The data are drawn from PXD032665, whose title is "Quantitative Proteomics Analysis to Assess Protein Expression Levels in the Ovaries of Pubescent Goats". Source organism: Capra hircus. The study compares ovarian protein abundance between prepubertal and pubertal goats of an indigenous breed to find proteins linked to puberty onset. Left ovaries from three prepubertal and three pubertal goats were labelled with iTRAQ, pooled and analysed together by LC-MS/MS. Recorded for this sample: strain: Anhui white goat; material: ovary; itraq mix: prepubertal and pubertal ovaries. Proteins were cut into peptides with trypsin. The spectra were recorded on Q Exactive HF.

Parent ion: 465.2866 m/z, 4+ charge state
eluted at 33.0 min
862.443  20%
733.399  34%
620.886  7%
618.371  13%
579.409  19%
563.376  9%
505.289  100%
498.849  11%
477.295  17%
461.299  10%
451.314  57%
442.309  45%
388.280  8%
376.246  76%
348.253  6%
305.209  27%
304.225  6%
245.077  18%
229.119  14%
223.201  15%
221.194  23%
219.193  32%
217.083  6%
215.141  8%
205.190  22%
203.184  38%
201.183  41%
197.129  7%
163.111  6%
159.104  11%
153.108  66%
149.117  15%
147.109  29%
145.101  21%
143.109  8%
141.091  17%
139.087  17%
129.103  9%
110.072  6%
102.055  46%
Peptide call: [+304.2054]-AELDELK[+304.2054]K[+304.2054]
Estimated probability: 99%
Modified residues: an iTRAQ 8-plex tag on the N-terminus, an iTRAQ 8-plex tag on K7 and an iTRAQ 8-plex tag on K8 | Monoisotopic mass: 1857.1339 Da | Explained intensity: 51% | Bond coverage: 7 of 7 | Protein match: Huntingtin-interacting protein 1 (HIP1, A0A8C2S0Y4) | Location: 438-445
Ions assigned: 102.055 = imm. E; 229.119 = internal LD; 305.209 = whole tag; 348.253 = a1; 376.246 = b1; 442.309 = y2^2; 451.314 = y1; 477.295 = a2; 498.849 = y3^2; 505.289 = b2; 563.376 = y4^2; 618.371 = b3; 620.886 = y5^2; 733.399 = b4; 862.443 = b5